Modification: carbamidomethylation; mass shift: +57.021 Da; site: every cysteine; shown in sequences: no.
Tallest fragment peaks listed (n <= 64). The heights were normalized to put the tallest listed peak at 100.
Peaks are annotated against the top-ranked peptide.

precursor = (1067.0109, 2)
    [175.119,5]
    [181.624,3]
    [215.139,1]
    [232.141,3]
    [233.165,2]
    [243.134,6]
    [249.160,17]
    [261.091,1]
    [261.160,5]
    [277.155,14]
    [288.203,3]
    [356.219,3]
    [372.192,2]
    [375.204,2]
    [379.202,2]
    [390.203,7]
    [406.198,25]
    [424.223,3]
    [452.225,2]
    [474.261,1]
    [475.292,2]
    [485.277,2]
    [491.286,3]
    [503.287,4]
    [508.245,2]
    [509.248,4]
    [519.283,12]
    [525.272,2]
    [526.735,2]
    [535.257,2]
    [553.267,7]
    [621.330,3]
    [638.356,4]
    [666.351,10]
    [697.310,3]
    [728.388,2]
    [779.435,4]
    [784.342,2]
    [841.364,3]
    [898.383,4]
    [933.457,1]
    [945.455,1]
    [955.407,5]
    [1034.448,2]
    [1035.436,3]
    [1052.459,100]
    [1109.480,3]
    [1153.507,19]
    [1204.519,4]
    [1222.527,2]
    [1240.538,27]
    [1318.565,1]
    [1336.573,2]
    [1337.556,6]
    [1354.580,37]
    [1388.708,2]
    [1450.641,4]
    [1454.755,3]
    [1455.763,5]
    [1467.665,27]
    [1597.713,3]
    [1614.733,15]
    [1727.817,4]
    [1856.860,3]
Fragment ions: {"175.119": "y1", "215.139": "int(IE-CO)", "232.141": "y2", "233.165": "int(LF-CO)", "243.134": "int(IE)", "249.160": "a2", "261.160": "int(LF)", "277.155": "b2", "356.219": "int(IEL)", "372.192": "int(ELF-H2O)", "375.204": "int(FLN)", "390.203": "int(ELF)", "406.198": "b3", "452.225": "y4", "491.286": "a4", "503.287": "int(IELF)", "509.248": "y5", "519.283": "b4", "526.735": "y12++", "638.356": "a5", "666.351": "b5", "697.310": "y7", "779.435": "b6", "784.342": "y8", "841.364": "y9", "898.383": "y10", "955.407": "y11", "1034.448": "y12-H2O", "1035.436": "y12-NH3", "1052.459": "y12", "1153.507": "y13", "1222.527": "y14-H2O", "1240.538": "y14", "1336.573": "y15-H2O", "1337.556": "y15-NH3", "1354.580": "y15", "1450.641": "y16-NH3", "1467.665": "y16", "1597.713": "y17-NH3", "1614.733": "y17", "1727.817": "y18", "1856.860": "y19"}
Candidate peptides:
1. YIELFLNSTPGGGSGMGGYGR	near certain
Calculated monoisotopic mass: 2131.9997 Da
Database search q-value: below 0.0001
Measured neutral mass: 2132.007 Da

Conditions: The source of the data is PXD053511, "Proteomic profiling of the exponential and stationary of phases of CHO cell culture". Organism: Cricetulus griseus. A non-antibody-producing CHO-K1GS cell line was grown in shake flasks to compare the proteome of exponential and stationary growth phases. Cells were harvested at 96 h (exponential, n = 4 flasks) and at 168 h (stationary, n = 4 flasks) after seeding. Sample conditions: strain: CHO-K1GS (non-antibody producing); material: cell pellet; medium: CD FortiCHO with 4 mM L-glutamine; treatment: cycloheximide before harvest; dose: 100 µg/ml for 5 min; time: 96 h (exponential phase). Proteins were proteolysed with trypsin. Instrument and fragmentation method: Orbitrap Eclipse, HCD.